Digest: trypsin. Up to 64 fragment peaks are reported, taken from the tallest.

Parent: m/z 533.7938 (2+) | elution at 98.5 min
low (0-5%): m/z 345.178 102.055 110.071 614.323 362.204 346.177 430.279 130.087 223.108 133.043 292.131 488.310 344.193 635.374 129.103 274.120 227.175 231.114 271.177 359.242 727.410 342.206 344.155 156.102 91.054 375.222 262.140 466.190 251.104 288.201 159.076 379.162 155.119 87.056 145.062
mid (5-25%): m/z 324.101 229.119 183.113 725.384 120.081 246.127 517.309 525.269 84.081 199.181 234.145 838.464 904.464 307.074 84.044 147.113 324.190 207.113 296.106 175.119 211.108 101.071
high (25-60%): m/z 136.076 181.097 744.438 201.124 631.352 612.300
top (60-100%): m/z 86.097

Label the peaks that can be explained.
ion	m/z
y1	147.11
y2	234.15
y3	362.20
y4	525.27
y5	612.30
y6	725.38
y7	838.46
b2	229.12
b3	342.21
y1-H2O	129.10
y1-NH3	130.09
y3-H2O	344.19
y3-NH3	345.18
b2-H2O	211.11
b3-H2O	324.19
a1	102.06
a2	201.12
LL-CO internal	199.18
SY-CO internal	223.11
LL internal	227.18
SY internal	251.10
YQ internal	292.13
SYQ internal	379.16
Imm-E-H2O	84.04
Imm-K-NH3	84.08
Imm-L/I	86.10
Imm-Q	101.07
Imm-Y	136.08

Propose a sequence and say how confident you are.
1. EVLLSYQSK, probability 99%